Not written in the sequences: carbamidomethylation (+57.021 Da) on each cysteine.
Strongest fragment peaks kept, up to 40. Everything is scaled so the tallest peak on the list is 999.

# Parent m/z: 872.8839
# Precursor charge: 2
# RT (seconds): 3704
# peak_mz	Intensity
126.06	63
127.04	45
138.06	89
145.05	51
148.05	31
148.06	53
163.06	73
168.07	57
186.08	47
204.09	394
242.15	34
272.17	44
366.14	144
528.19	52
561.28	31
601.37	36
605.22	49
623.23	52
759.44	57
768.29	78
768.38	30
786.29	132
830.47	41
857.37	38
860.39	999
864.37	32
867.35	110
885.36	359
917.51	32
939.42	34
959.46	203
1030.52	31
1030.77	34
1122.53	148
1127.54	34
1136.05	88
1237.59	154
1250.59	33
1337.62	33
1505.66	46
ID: EDYSQYVPSDGTMPR [99%]
Intensity explained: 57% | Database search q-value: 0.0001 | From protein: Regulating synaptic membrane exocytosis protein 2 (Rims2, Q9EQZ7) | Position in protein: 294-308 | Species: Mus musculus | Order taken from the database: E1-Y3, P8-D10, G11-M13, P14-R15
Fragment annotation: 272.17 [y2], 561.28 [y5], 605.22 [b5-18], 623.23 [b5], 768.29 [b6-18], 786.29 [b6], 857.37 [a7], 860.39 [y8], 864.37 [prec-17^2+], 867.35 [b7-18], 885.36 [b7], 959.46 [y9], 1122.53 [y10], 1250.59 [y11], 1337.62 [y12]

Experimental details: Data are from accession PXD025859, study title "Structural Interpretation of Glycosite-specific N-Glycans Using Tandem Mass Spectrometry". Sample conditions: organism: Mus musculus; material: brain; treatment: hexosaminidase. The peptides come from proteins digested with trypsin. Spectra were acquired by HCD fragmentation; the instrument was Orbitrap Fusion Lumos.